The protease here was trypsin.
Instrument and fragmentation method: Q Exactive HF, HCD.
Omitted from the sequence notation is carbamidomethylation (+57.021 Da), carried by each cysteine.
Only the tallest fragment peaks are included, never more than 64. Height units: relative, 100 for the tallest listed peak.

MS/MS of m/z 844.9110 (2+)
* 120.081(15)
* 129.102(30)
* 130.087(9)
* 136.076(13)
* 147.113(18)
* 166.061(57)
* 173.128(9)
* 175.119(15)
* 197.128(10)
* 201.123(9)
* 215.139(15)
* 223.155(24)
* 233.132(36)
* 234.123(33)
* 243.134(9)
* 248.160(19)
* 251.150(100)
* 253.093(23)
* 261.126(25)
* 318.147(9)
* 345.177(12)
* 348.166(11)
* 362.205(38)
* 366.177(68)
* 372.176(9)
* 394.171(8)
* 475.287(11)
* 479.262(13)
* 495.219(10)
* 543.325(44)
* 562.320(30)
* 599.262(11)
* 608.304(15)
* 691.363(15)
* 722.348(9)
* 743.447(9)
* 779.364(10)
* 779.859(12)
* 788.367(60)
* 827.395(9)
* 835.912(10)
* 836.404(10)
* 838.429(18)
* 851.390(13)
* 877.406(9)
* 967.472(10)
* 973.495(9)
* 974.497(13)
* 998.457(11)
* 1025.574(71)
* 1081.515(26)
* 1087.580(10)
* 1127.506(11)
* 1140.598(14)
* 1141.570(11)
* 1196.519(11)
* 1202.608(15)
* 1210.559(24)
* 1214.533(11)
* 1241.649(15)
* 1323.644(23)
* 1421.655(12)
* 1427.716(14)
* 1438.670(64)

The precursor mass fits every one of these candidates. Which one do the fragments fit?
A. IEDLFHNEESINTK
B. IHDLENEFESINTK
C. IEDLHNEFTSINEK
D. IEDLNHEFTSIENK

(B)
Matched b and y ions by option: 11 for A, 22 for B, 11 for C and 9 for D.

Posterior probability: 0.99
Fragment ions: {"y1": 147.113, "y2": 248.160, "y3": 362.205, "y4": 475.287, "y5": 562.320, "y6": 691.363, "y7": 838.429, "y8": 967.472, "y9": 1081.515, "y10": 1210.559, "y11": 1323.644, "y12": 1438.670, "y13²⁺": 788.367, "b2": 251.150, "b3": 366.177, "b4": 479.262, "b5": 608.304, "b6": 722.348, "b7": 851.390, "b8": 998.457, "b9": 1127.506, "b10": 1214.533, "y1-H2O": 129.102, "y1-NH3": 130.087, "y3-NH3": 345.177, "y12-NH3": 1421.655, "y13-H2O²⁺": 779.364, "y13-NH3²⁺": 779.859, "b3-H2O": 348.166, "b10-H2O": 1196.519, "b10-NH3²⁺": 599.262, "a2": 223.155, "p-H2O²⁺": 835.912, "p-NH3²⁺": 836.404, "internal SI-CO": 173.128, "internal SI": 201.123, "internal LE-CO": 215.139, "internal LE": 243.134, "internal HD": 253.093, "internal HDLE": 495.219, "imm. F": 120.081}